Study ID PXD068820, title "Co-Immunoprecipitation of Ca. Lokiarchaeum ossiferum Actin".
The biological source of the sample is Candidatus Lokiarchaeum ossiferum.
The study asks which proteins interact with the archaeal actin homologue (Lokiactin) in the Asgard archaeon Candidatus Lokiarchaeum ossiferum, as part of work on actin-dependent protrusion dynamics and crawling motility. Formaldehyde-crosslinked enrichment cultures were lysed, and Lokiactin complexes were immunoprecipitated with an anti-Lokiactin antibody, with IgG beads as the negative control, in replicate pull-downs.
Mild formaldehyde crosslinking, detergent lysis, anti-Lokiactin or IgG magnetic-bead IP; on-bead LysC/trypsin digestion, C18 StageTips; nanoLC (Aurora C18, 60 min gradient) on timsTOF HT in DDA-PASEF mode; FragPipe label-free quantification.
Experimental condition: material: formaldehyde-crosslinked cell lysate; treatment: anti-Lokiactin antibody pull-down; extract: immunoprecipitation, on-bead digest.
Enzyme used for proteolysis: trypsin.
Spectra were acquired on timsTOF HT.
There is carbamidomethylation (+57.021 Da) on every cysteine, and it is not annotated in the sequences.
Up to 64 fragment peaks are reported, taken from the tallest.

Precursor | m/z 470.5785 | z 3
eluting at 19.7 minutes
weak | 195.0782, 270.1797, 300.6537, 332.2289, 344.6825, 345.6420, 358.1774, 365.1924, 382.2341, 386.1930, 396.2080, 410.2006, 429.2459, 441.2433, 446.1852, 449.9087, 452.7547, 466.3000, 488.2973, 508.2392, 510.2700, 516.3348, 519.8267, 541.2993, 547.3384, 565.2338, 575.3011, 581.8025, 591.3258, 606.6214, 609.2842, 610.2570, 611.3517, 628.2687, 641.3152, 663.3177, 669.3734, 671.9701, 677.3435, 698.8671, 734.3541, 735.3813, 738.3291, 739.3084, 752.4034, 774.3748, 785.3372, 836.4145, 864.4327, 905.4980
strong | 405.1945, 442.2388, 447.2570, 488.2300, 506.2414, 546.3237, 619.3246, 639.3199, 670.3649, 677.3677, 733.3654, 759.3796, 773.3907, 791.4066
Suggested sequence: RM[+15.9949]TTINMVDGKK
ID confidence: 99%
Elemental formula: C57H104N18O19S2; Calculated mass: 1408.7167 Da; Matched intensity: 63%; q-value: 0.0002; Protein's organism: Candidatus Lokiarchaeum; Observed mass: 1408.714 Da
Matched peaks: 791.4066 = y(7), 619.3246 = b(5), 447.2570 = y(4), 506.2414 = b(4), 546.3237 = y(5), 677.3677 = y(6), 733.3654 = b(6), 488.2300 = b(4)-H2O, 442.2388 = b(4)-CH4SO, 773.3907 = y(7)-H2O, 405.1945 = b(3), 429.2459 = y(4)-H2O, 774.3748 = y(7)-NH3, 332.2289 = y(3), 591.3258 = a(5), 669.3734 = b(6)-CH4SO, 396.2080 = y(7)++, 358.1774 = b(6)-H2O++, 452.7547 = y(8)++